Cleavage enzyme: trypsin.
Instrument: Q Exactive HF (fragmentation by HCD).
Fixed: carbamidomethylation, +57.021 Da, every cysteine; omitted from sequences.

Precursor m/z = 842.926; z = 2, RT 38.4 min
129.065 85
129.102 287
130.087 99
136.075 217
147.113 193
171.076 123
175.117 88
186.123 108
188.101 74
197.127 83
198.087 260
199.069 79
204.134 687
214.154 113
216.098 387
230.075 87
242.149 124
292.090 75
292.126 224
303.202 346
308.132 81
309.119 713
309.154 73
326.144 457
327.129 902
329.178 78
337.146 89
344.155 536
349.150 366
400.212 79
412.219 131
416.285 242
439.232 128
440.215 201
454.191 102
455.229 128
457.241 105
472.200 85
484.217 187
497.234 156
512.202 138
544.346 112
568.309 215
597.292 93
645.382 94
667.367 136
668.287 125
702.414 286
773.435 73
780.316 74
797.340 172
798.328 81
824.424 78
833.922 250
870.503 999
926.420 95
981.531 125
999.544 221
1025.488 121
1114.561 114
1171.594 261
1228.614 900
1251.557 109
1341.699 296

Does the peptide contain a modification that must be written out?
No, none to report.

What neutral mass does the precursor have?
1683.837 Da, from (m/z − 1.00728) × 2.

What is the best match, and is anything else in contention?
QSQLGGDEPAGTQLVGK
Match probability: 99%

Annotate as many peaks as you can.
AG internal (129.065) | y1-H2O (129.102) | y1-NH3 (130.087) | y1 (147.113) | y2-H2O (186.123) | a2 (188.101) | b2-H2O (198.087) | b2-NH3 (199.069) | y2 (204.134) | QL-CO internal (214.154) | b2 (216.098) | GGD internal (230.075) | QL internal (242.149) | y3 (303.202) | b3-H2O (326.144) | b3-NH3 (327.129) | b3 (344.155) | y4 (416.285) | b4-H2O (439.232) | b4-NH3 (440.215) | b4 (457.241) | b5-NH3 (497.234) | y5 (544.346) | PAGTQL internal (568.309) | y7 (702.414) | b8-H2O (797.340) | b8-NH3 (798.328) | prec-H2O^2+ (833.922) | y9 (870.503) | y10-H2O (981.531) | y10 (999.544) | y12 (1171.594) | y13 (1228.614) | b13-H2O (1251.557) | y14 (1341.699)